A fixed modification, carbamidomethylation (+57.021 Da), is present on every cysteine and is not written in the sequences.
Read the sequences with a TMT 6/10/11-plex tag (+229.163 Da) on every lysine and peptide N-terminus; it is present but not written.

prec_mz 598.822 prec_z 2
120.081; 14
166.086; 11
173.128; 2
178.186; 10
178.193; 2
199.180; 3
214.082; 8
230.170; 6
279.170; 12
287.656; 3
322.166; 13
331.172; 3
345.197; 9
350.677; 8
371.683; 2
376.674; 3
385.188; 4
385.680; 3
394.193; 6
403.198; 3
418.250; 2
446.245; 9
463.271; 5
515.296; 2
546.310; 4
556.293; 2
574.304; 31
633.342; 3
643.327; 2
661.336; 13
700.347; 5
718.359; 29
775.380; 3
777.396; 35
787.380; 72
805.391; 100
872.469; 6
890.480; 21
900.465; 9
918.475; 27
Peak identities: immonium F at 120.081, y1 at 166.086, tag ion at 230.170, y2 at 279.170, b1 at 345.197, a2 at 418.250, b2 at 446.245, a3 at 546.310, b3-H2O at 556.293, b3 at 574.304, a4 at 633.342, b4-H2O at 643.327, b4 at 661.336, b5-H2O at 700.347, b5 at 718.359, a6 at 777.396, b6-H2O at 787.380, b6 at 805.391, a7 at 890.480, b7-H2O at 900.465, b7 at 918.475
Best hit: DTQSGSLLF
Probability: 0.99
Molecular formula: C50[13C]4H86N11[15N]O18 | Explained intensity: 82% | Cleavages seen: 8 of 8 | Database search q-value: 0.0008 | From protein: Serpin H1 (SERPINH1, P50454) | Position in protein: 394-402 | Taxon: Homo sapiens | Observed mass: 1195.629 Da | Residues whose order the peaks leave open: none

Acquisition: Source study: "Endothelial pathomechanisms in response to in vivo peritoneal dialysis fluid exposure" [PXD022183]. The material is from Homo sapiens. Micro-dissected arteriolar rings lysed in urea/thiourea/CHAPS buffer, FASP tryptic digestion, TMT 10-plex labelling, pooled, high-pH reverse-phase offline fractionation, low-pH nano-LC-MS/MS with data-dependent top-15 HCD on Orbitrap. Proteins were digested with trypsin. Peptides were fragmented with HCD and the spectra were recorded on Q Exactive.